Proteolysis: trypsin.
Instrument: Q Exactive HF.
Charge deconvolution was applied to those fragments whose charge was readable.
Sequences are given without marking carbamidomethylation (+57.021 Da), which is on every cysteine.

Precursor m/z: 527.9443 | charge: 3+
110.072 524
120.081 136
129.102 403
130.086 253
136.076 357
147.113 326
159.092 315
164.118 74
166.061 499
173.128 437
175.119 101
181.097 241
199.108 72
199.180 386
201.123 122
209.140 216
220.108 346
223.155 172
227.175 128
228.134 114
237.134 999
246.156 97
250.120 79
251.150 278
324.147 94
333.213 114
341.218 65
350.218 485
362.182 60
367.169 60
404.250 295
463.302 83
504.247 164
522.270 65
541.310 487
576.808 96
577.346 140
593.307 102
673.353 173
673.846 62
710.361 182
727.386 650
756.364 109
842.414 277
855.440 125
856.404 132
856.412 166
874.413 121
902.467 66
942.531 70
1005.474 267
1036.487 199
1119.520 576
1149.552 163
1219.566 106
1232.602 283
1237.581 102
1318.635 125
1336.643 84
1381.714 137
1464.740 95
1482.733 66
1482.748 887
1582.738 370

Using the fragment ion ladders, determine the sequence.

For precursor m/z 527.9443 and charge 3+: neutral mass 1580.811 Da.

With water plus a proton (19.018) as the starting point, the y ladder from the C-terminus reads:
y1 147.113: +128.095 = K
y3 333.213: +186.100 = a gap, perhaps S + V
y4 404.250: +71.037 = A
y5 541.310: +137.060 = H
y6 727.386: +186.076 = W
y7 842.414: +115.028 = D
y8 1005.474: +163.060 = Y
y9 1119.520: +114.046 = N
y10 1232.602: +113.082 = L/I
y12 1482.748: +250.146 = a gap, perhaps H + L/I
Whole peptide (MH+) minus the last y ion: 99.07 = V

Beginning at a proton (1.007), read the b ions from the N-terminus:
b2 237.134: +236.127 = a gap, perhaps H + V
b3 350.218: +113.084 = L/I
b4 463.302: +113.084 = L/I
b5 577.346: +114.044 = N
b7 855.440: +278.094 = a gap, perhaps D + Y, or F + M, or M + M(+15.99)
b(n) 1336.643: +481.203 = an unresolved gap
MH+ - H2O - last b ion: 227.16 = a gap, perhaps K + V

b 237.134 plus y 1482.748 differs from the neutral mass plus two protons by 137.06 = H
b 1336.643 plus y 333.213 differs from the neutral mass plus two protons by 87.03 = S
b 1336.643 plus y 147.113 differs from the neutral mass plus two protons by 99.07 = V

The match is the peptide VHLINYDWHASVK. Its calculated mass is 1580.810 Da. The steps do not tell L from I, so the letters chosen there are not shown by the ladders.

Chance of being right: 99%
Matched peaks: [(110.072, "imm. H"), (129.102, "y1-H2O"), (130.086, "y1-NH3"), (136.076, "imm. Y"), (147.113, "y1"), (159.092, "imm. W"), (199.180, "LI-CO internal"), (209.140, "a2"), (223.155, "HL-CO internal"), (227.175, "LI internal"), (228.134, "IN internal"), (237.134, "b2"), (251.150, "HL internal"), (324.147, "WH internal"), (333.213, "y3"), (341.218, "LIN internal"), (350.218, "b3"), (404.250, "y4"), (463.302, "b4"), (522.270, "parent-NH3(3+)"), (541.310, "y5"), (577.346, "b5"), (673.353, "y11(2+)"), (710.361, "y6-NH3"), (727.386, "y6"), (842.414, "y7"), (855.440, "b7"), (1005.474, "y8"), (1119.520, "y9"), (1232.602, "y10"), (1318.635, "b11-H2O"), (1336.643, "b11"), (1464.740, "y12-H2O"), (1482.748, "y12")]